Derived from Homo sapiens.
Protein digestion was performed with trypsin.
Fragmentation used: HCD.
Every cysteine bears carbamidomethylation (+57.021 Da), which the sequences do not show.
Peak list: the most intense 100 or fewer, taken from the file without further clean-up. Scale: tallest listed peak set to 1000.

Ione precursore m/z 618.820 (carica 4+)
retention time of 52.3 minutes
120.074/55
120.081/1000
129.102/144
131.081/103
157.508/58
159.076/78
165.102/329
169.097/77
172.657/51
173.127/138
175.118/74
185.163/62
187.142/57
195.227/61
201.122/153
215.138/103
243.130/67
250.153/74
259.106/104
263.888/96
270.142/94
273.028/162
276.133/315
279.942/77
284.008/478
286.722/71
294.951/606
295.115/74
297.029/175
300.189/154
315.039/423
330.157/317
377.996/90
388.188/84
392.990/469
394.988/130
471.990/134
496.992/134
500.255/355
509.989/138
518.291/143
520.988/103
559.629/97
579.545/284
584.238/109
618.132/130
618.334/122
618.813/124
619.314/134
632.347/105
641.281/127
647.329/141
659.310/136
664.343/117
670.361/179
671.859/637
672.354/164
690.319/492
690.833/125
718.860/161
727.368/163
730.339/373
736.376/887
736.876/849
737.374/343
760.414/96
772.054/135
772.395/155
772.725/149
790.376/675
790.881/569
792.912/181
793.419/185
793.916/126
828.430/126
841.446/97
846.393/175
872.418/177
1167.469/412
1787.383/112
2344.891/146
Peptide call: ASPATIEM(ox)AIETLQKSDGLSTHR
Probability: 90%
Modified residues: oxidation on M8 | Monoisotopic mass: 2471.2326 Da | Protein match: Transcription factor RFX3 (RFX3, P48380) | Residues: 154-176 | Measured neutral mass: 2471.251 Da | Order not fixed by the main ion series: A1-S2, P3-M8, T12-K15, S16-D17, G18-L19, S20-H22
Annotation: a2 at 131.081 | b2 at 159.076 | y1 at 175.118 | int PAT at 270.142 | y4 at 500.255 | p++++ at 618.813 | y6 at 670.361 | y12++ at 671.859 | y13-H2O++ at 727.368 | y13++ at 736.376 | y13++ iso1 at 736.876 | y13++ iso2 at 737.374 | y21+++ at 772.054 | y21+++ iso1 at 772.395 | y21+++ iso2 at 772.725 | y14++ at 792.912 | y14++ iso1 at 793.419 | y14++ iso2 at 793.916 | y15++ at 828.430 | y8 at 872.418